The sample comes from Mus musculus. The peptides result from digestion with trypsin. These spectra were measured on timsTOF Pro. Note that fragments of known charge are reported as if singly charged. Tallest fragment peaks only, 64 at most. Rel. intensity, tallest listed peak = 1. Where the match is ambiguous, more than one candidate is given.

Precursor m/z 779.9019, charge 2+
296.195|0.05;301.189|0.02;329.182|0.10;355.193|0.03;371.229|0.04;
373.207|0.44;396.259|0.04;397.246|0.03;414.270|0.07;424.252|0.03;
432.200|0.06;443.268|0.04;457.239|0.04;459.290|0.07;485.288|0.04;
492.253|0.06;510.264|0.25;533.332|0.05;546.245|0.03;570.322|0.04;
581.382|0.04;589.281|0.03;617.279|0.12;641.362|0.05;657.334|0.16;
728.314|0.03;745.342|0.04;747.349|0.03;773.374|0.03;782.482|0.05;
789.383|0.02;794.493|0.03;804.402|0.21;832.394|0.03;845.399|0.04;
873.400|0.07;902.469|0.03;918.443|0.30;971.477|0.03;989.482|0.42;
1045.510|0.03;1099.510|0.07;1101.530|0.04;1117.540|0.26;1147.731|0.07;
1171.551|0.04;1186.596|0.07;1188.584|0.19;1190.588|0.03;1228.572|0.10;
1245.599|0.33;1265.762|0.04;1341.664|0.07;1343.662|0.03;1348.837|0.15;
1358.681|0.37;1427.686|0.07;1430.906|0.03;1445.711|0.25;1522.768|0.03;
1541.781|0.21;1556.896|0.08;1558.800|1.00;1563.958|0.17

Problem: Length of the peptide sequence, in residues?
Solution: Residues: 14.

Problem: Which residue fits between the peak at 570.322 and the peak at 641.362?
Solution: The two peaks differ by 71.040; this matches alanine (A), residue mass 71.037.

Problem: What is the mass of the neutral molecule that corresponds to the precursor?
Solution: The calculation (m/z − 1.00728) × 2 returns 1557.789 Da.

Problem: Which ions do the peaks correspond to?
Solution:
mz,ion
373.207,y3
510.264,y4
657.334,y5
804.402,y6
918.443,y7
989.482,y8
1117.540,y9
1188.584,y10
1245.599,y11
1358.681,y12
1445.711,y13
371.229,b4
570.322,b6
641.362,b7
902.469,b9
1186.596,b11
355.193,y3-H2O
492.253,y4-H2O
971.477,y8-H2O
1171.551,y10-NH3
1228.572,y11-NH3
1341.664,y12-NH3
296.195,b3-H2O
424.252,b5-H2O
1558.800,precursor
329.182,internal SLGA
432.200,internal FFH
546.245,internal NFFH

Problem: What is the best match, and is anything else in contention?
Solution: LSLGAQANFFHPEK [99%]

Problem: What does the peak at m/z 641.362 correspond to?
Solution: The peak at m/z 641.362 belongs to b7, i.e. the first 7 residues (LSLGAQA), charge 1+.

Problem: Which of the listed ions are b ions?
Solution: b4, b6, b7, b9 and b11.

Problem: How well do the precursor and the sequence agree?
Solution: Computed m/z 779.9043, giving -3.0 ppm error.